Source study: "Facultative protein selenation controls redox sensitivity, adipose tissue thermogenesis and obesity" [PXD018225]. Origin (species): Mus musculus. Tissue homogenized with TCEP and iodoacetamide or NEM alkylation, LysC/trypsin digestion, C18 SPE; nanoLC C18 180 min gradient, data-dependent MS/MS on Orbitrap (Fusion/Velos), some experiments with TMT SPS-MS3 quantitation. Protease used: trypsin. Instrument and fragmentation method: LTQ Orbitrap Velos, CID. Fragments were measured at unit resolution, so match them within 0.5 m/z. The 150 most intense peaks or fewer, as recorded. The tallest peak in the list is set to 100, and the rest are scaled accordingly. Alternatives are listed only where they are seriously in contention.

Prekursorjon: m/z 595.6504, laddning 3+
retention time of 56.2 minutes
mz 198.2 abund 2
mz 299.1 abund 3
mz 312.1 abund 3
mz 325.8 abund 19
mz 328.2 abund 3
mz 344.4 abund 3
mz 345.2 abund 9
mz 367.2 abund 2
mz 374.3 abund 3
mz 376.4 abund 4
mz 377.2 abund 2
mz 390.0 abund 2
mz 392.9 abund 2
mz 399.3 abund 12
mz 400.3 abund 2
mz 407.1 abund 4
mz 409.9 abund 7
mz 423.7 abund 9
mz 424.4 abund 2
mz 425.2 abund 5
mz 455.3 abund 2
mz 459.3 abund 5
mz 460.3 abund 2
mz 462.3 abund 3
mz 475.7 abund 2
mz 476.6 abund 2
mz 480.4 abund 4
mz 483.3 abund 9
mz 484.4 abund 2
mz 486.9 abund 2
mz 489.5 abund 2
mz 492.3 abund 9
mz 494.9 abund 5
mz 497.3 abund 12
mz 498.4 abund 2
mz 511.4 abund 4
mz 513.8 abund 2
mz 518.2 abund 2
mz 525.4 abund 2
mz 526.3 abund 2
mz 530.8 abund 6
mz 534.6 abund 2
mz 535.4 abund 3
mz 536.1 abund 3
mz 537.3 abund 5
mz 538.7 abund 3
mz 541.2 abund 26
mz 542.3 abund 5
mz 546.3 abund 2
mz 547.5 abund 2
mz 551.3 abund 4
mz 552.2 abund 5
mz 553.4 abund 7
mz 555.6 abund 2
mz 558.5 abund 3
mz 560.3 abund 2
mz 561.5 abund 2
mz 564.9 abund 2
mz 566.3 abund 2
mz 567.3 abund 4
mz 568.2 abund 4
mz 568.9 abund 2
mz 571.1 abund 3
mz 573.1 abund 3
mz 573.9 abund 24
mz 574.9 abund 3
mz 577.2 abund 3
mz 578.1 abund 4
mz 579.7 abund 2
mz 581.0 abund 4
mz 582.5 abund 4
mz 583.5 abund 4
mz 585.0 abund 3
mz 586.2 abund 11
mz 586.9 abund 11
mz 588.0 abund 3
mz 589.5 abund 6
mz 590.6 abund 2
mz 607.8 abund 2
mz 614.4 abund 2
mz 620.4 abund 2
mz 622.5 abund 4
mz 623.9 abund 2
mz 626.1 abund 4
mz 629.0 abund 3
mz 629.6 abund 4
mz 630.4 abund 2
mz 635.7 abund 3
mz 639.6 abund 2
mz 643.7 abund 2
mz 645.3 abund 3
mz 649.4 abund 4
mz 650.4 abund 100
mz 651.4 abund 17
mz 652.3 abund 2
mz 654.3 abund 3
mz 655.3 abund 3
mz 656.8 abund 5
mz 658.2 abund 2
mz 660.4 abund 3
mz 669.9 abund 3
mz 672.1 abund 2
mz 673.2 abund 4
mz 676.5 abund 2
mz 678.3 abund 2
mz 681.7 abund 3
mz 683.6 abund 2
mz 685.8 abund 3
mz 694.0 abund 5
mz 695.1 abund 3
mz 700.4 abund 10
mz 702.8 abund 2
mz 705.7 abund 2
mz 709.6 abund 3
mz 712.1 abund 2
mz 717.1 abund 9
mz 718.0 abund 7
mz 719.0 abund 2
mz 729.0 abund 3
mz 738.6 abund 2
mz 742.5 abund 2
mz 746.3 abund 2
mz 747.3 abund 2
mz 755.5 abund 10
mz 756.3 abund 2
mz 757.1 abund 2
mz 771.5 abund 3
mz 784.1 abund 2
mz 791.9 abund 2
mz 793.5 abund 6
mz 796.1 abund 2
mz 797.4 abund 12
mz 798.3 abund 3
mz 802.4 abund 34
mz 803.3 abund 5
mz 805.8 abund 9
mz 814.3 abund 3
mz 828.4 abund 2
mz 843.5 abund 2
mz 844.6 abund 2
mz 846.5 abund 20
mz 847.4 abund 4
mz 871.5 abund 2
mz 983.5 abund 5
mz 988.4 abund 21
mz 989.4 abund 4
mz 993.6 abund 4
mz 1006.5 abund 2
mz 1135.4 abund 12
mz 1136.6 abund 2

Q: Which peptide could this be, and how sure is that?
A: [TMT6plex]-ALGDSEWFPQLHR
Confidence: 99%

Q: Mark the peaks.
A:
m/z 650.4: y(5)
m/z 802.4: b(6)
m/z 988.4: b(7)
m/z 325.8: y(5)++
m/z 651.4: y(5) M+1
m/z 797.4: y(6)
m/z 399.3: y(6)++
m/z 1135.4: b(8)
m/z 586.2: b(4)
m/z 492.3: y(7)++
m/z 805.8: b(12)++
m/z 553.4: y(4)
m/z 803.3: b(6) M+1
m/z 983.5: y(7)
m/z 425.2: y(3)
m/z 989.4: b(7) M+1
m/z 798.3: y(6) M+1
m/z 312.1: y(2)

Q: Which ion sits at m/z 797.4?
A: m/z 797.4, ion y(6), the last 6 residues (FPQLHR), charge 1+.